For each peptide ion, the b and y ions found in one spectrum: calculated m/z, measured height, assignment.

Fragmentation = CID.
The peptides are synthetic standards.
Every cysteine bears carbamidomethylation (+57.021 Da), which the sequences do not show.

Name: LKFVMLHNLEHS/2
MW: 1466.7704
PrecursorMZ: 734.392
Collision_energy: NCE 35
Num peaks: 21
242.186 5 b2
243.109 7 y2
372.151 3 y3
389.255 5 b3
485.235 4 y4
488.323 9 b4
490.735 5 y8^2
540.269 2 y9^2
599.278 21 y5
613.342 25 b10^2
619.364 10 b5
677.850 39 y11^2
681.871 100 b11^2
849.421 23 y7
869.507 17 b7
980.462 30 y8
983.549 6 b8
1079.530 17 y9
1096.634 12 b9
1225.676 30 b10
1226.599 43 y10

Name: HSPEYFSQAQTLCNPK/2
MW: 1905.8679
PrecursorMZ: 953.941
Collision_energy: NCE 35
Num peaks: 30
358.208 2 y3
451.194 4 b4
518.239 13 y4
614.257 8 b5
631.323 9 y5
638.783 2 b11^2
728.848 4 y12^2
732.371 23 y6
761.325 9 b6
832.362 4 b14^2
841.896 66 y14^2
848.357 6 b7
860.429 15 y7
880.888 2 b15^2
885.412 25 y15^2
931.467 30 y8
976.416 8 b8
1047.453 8 b9
1059.525 9 y9
1146.557 40 y10
1175.512 11 b10
1276.559 8 b11
1293.626 32 y11
1389.643 11 b12
1456.689 21 y12
1549.674 11 b13
1585.732 4 y13
1663.717 15 b14
1682.784 100 y14
1769.816 8 y15

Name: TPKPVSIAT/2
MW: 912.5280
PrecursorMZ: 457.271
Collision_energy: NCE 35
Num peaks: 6
191.103 12 y2
362.224 12 b7^2
397.742 100 b8^2
610.356 6 b6
723.440 39 b7
794.477 27 b8

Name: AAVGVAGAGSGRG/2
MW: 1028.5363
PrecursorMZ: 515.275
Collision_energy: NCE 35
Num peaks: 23
232.140 2 y2
242.150 6 b3
289.162 14 y3
299.171 17 b4
376.194 19 y4
394.704 3 y10^2
398.240 45 b5
433.215 57 y5
444.238 47 y11^2
469.277 63 b6
477.759 78 b12^2
479.757 2 y12^2
504.252 16 y6
526.298 8 b7
561.274 100 y7
597.336 38 b8
632.311 98 y8
654.357 16 b9
731.379 10 y9
741.389 13 b10
788.401 40 y10
798.410 2 b11
887.469 3 y11